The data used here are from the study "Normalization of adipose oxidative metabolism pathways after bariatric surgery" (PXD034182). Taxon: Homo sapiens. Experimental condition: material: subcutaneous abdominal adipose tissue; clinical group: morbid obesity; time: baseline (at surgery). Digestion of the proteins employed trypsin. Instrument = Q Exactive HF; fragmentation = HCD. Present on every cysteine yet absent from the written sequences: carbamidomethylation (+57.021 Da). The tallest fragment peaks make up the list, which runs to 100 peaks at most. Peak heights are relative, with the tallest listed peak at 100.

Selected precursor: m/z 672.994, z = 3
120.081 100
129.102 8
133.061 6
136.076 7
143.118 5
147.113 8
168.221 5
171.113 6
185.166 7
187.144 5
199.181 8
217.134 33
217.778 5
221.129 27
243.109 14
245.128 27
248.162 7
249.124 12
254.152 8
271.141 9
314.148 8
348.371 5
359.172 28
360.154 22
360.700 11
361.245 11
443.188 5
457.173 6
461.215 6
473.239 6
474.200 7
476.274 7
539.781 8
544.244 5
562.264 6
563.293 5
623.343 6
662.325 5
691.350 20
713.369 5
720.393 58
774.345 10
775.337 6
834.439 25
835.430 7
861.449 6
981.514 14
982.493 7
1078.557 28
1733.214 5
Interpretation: TFNQAETFPFNPFDLTK
Assignment confidence: confident, 99%
Modified residues: none
Formula: C95H133N21O28
Explained intensity: 79%
Protein match: Catalase (CAT, P04040)
Precursor neutral mass: 2015.960 Da
Termini: one end was not made by the enzyme
Stretches of unproven order: T1-F2, N3-A5, E6-F8
Annotation: 120.08 [imm F] | 129.10 [y1-H2O] | 147.11 [y1] | 217.13 [int FP-CO] | 221.13 [a2] | 243.11 [int NQ] | 245.13 [int FP] | 248.16 [y2] | 249.12 [b2] | 314.15 [int NQA] | 359.17 [int PFN] | 360.15 [int PFD] | 360.70 [y6^2] | 361.25 [y3] | 443.19 [int NQAE] | 461.22 [int FNQA] | 473.24 [int PFDL] | 474.20 [b4-NH3] | 476.27 [y4] | 539.78 [y9^2] | 544.24 [b5-H2O] | 562.26 [b5] | 623.34 [y5] | 720.39 [y6] | 774.35 [b7-H2O] | 775.34 [b7-NH3] | 834.44 [y7] | 981.51 [y8] | 1078.56 [y9]